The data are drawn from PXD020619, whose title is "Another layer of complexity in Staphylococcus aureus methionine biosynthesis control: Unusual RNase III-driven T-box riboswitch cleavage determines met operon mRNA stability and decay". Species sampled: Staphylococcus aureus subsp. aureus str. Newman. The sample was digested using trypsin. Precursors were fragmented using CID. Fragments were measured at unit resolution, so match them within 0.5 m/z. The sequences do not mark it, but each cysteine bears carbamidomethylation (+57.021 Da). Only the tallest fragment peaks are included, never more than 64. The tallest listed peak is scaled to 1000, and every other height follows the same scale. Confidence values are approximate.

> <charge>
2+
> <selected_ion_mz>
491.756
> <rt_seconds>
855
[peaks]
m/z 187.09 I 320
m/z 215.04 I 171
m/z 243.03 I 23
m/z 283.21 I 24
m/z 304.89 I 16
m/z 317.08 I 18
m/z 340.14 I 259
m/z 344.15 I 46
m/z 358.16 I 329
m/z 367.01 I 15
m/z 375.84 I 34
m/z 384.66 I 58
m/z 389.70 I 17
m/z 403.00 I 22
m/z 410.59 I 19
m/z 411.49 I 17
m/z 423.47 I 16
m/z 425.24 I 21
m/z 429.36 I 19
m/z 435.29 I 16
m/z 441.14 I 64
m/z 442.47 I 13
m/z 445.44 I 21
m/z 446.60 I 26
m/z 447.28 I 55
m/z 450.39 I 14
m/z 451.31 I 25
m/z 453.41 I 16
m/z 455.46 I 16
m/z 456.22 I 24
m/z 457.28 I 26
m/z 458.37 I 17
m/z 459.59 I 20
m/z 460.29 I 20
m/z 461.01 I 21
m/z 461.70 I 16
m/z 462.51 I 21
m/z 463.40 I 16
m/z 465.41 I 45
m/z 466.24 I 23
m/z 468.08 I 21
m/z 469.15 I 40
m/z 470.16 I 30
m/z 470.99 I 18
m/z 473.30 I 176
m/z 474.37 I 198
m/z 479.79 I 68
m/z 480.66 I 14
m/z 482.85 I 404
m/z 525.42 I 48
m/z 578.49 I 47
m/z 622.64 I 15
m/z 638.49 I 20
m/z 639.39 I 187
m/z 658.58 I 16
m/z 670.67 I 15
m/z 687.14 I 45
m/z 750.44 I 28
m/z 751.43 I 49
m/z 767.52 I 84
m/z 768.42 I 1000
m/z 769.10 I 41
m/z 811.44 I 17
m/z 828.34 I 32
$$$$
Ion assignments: y2 283.21, y4 525.42, y5 639.39, y6 768.42, b2 215.04, b3 344.15, b7 828.34, y6-H2O 750.44, y6-NH3 751.43, a2 187.09, precursor-H2O 2+ 482.85
Suggested sequence: TIENNQQK[Label:13C(6)15N(2)]
Estimated confidence: 99%
Other contenders: none close
Molecular formula: C33[13C]6H67N11[15N]2O16
Explained intensity: 51%
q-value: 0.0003
Protein: Lipoteichoic acid synthase (ltaS, Q99VQ4)
Position in protein: 207-214
Measured neutral mass: 981.497 Da